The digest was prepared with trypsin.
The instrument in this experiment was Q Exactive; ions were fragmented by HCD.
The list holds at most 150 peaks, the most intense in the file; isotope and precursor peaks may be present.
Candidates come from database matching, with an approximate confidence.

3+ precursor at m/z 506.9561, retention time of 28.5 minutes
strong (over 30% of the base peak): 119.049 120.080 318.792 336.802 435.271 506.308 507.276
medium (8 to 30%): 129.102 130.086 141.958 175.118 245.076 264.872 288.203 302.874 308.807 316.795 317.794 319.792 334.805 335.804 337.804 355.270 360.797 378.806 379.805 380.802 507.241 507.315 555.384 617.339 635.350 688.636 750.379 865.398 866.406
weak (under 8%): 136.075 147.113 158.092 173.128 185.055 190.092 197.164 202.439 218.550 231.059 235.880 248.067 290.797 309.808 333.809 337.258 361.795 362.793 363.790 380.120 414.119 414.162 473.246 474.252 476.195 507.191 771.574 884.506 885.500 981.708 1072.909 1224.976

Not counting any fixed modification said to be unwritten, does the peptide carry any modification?
No, nothing to report.

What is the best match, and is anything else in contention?
KLLSLVDDEAFIR
Estimated confidence: 99%
Competing matches: n/a

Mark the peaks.
120.080 = F immonium; 435.271 = y3; 555.384 = b5; 865.398 = y7; 175.118 = y1; 635.350 = y5; 288.203 = y2; 355.270 = b3; 750.379 = y6; 866.406 = y7 iso1; 617.339 = y5-H2O; 884.506 = b8; 158.092 = y1-NH3; 337.258 = b3-H2O